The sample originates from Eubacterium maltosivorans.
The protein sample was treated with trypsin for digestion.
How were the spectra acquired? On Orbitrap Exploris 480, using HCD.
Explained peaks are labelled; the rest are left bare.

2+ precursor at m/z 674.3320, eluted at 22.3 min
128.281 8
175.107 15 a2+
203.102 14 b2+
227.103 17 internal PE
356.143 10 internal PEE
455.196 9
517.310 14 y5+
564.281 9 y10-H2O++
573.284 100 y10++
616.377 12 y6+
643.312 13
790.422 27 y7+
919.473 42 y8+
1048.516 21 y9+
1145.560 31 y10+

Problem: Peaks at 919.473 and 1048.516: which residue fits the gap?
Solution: The gap is 129.043, which matches glutamate (E), residue mass 129.043.

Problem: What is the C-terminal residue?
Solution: R = arginine.

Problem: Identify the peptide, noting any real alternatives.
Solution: TTPEEC[Propionamide]VAALSR, very likely